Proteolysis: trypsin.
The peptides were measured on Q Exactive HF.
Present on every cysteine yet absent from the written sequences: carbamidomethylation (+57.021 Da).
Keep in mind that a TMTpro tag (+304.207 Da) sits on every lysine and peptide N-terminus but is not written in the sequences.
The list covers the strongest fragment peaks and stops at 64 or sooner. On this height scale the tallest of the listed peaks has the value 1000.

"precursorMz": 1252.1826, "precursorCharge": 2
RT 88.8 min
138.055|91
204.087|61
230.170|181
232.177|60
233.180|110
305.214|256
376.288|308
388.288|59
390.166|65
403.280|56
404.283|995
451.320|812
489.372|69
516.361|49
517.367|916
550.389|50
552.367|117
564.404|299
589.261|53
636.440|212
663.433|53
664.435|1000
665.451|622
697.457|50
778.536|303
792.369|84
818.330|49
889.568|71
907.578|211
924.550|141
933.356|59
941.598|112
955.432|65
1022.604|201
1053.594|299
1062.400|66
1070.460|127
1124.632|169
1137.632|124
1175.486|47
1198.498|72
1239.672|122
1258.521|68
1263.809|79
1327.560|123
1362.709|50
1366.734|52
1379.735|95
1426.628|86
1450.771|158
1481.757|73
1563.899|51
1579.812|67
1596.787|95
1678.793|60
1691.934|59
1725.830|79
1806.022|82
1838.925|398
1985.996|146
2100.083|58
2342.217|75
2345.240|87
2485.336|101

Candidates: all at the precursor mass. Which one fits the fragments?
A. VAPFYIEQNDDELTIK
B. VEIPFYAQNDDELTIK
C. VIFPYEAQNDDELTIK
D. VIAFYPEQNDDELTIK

Result: C, VIFPYEAQNDDELTIK. Totals of matched b and y ions: 16 for A, 18 for B, 22 for C and 17 for D.

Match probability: 99%
Assignments: whole tag 305.21, a1+ 376.29, internal PYE 390.17, b1+ 404.28, y1+ 451.32, a2+ 489.37, b2+ 517.37, y2+ 564.40, internal PYEAQ 589.26, a3+ 636.44, b3+ 664.44, y3+ 665.45, y4+ 778.54, y5-H2O+ 889.57, y5+ 907.58, b5+ 924.55, y6+ 1022.60, b6+ 1053.59, b7+ 1124.63, y7+ 1137.63, y9-NH3+ 1362.71, b9+ 1366.73, y9+ 1379.74, y10+ 1450.77, b10+ 1481.76, y11+ 1579.81, b11+ 1596.79, b12+ 1725.83, b13+ 1838.93, y15+ 2100.08